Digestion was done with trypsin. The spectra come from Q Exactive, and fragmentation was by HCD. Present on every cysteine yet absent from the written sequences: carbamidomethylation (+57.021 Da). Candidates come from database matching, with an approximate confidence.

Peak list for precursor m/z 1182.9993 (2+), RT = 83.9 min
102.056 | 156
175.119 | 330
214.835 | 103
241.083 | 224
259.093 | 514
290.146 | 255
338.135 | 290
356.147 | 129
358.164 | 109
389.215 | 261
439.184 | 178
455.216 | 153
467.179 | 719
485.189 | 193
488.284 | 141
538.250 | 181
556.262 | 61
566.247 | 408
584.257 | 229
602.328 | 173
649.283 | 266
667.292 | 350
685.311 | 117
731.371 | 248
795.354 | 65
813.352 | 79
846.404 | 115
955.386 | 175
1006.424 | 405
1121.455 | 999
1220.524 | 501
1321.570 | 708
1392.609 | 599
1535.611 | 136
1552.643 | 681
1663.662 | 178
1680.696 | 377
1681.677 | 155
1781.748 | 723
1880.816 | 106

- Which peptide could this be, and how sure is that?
  EPEEVTQCATVDCDENVVDR
Assignment confidence: 99%

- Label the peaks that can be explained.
  102.06: a1, 175.12: y1, 241.08: EE-H2O internal, 259.09: EE internal, 290.15: y2, 338.14: b3-H2O, 356.15: b3, 358.16: EEV internal, 389.22: y3, 455.22: PEEV internal, 467.18: b4-H2O, 485.19: b4, 488.28: y4, 556.26: a5, 566.25: b5-H2O, 584.26: b5, 602.33: y5, 667.29: b6-H2O, 685.31: b6, 731.37: y6, 795.35: b7-H2O, 846.40: y7, 955.39: b8-H2O, 1006.42: y8, 1121.46: y9, 1220.52: y10, 1321.57: y11, 1392.61: y12, 1535.61: y13-NH3, 1552.64: y13, 1663.66: y14-NH3, 1680.70: y14, 1781.75: y15, 1880.82: y16

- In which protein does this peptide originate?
  Ral GTPase activating protein catalytic alpha subunit 1 (RALGAPA1, A0A8V0XU56, Gallus gallus), residues 451 to 470; it is shared, with other genes numbering 1.

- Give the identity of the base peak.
  The peak at m/z 1121.455 belongs to y9, i.e. the last 9 residues (DCDENVVDR), charge 1+.